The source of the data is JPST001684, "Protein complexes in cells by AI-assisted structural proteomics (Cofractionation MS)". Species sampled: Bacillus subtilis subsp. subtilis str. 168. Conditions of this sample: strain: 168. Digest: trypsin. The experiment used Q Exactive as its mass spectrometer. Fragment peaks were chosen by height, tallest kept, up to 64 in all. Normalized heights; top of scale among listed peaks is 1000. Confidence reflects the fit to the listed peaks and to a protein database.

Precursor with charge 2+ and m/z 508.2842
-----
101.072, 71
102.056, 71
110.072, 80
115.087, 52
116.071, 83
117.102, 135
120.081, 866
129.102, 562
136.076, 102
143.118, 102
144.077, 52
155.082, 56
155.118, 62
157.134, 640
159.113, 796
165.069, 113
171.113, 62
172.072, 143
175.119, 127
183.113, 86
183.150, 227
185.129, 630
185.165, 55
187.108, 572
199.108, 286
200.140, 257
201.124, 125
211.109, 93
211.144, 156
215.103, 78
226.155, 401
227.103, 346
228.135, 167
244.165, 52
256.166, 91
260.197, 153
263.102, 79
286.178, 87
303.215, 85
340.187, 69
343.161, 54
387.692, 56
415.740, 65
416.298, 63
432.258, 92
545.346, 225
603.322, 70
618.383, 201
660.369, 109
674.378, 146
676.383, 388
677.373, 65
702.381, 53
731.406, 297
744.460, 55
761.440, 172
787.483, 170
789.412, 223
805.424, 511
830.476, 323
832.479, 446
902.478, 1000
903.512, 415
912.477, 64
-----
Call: LPEMIERK
Match probability: 0.99
Modified residues: none
Formula: C44H78N12O13S
Calculated monoisotopic mass: 1014.5532 Da
Error: +0.6 ppm
Explained intensity: 25%
Source protein: Uncharacterized oxidoreductase YoxD (yoxD, P14802)
Species: Bacillus subtilis
Termini: one end was not made by the enzyme
What each peak is:
-----
101.072, 71 [none]
102.056, 71 [immonium E]
110.072, 80 [none]
115.087, 52 [none]
116.071, 83 [none]
117.102, 135 [none]
120.081, 866 [none]
129.102, 562 [y(1)-H2O]
136.076, 102 [none]
143.118, 102 [none]
144.077, 52 [none]
155.082, 56 [none]
155.118, 62 [none]
157.134, 640 [none]
159.113, 796 [none]
165.069, 113 [none]
171.113, 62 [none]
172.072, 143 [none]
175.119, 127 [none]
183.113, 86 [none]
183.150, 227 [a(2)]
185.129, 630 [none]
185.165, 55 [none]
187.108, 572 [none]
199.108, 286 [none]
200.140, 257 [none]
201.124, 125 [none]
211.109, 93 [none]
211.144, 156 [b(2)]
215.103, 78 [none]
226.155, 401 [none]
227.103, 346 [none]
228.135, 167 [none]
244.165, 52 [none]
256.166, 91 [none]
260.197, 153 [none]
263.102, 79 [none]
286.178, 87 [none]
303.215, 85 [y(2)]
340.187, 69 [b(3)]
343.161, 54 [none]
387.692, 56 [none]
415.740, 65 [none]
416.298, 63 [none]
432.258, 92 [y(3)]
545.346, 225 [y(4)]
603.322, 70 [none]
618.383, 201 [none]
660.369, 109 [none]
674.378, 146 [none]
676.383, 388 [y(5)]
677.373, 65 [none]
702.381, 53 [none]
731.406, 297 [none]
744.460, 55 [none]
761.440, 172 [none]
787.483, 170 [none]
789.412, 223 [none]
805.424, 511 [y(6)]
830.476, 323 [none]
832.479, 446 [none]
902.478, 1000 [y(7)]
903.512, 415 [none]
912.477, 64 [none]
-----